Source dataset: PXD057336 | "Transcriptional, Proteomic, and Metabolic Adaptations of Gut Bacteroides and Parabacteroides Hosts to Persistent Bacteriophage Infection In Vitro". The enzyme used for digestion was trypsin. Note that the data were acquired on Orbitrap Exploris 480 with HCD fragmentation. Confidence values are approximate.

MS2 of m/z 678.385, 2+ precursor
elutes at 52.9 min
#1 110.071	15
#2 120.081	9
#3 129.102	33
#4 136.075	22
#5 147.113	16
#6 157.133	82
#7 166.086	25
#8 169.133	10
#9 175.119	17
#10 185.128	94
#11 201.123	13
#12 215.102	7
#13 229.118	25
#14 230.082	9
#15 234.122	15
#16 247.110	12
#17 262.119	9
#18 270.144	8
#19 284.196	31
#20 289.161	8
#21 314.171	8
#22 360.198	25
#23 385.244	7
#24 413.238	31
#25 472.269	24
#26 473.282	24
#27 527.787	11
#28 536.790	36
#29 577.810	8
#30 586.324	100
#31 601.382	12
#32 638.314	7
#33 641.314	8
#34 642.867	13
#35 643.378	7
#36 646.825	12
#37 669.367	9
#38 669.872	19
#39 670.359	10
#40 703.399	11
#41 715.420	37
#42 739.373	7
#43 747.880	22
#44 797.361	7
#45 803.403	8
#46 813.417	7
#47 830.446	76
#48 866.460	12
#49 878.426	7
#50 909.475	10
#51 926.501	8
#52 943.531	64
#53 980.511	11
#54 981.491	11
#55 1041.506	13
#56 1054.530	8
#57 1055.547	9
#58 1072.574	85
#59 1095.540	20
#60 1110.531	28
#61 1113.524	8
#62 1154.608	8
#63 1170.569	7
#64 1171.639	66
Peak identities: a2 = 157.133, y1 = 175.119, b2 = 185.128, int. VE-CO = 201.123, int. VE = 229.118, b3 = 284.196, y2 = 289.161, y3 = 360.198, a4 = 385.244, b4 = 413.238, y8++ = 472.269, y4 = 473.282, y9-H2O++ = 527.787, y9++ = 536.790, y10-NH3++ = 577.810, y10++ = 586.324, y5 = 601.382, y11++ = 642.867, p-NH3++ = 669.872, y6 = 715.420, y7-NH3 = 813.417, y7 = 830.446, b8-NH3 = 866.460, y8-NH3 = 926.501, y8 = 943.531, y9-NH3 = 1055.547, y9 = 1072.574, y10-NH3 = 1154.608, y10 = 1171.639
Top hit: AIVELDNKLANR
ID confidence: confident
Modified residues: none
Chemical formula: C58H102N18O19
Theoretical neutral mass: 1354.7569 Da
Share of listed intensity explained: 69%
Cleavages seen: 11 of 11
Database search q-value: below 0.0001
Order not shown by the fragments: none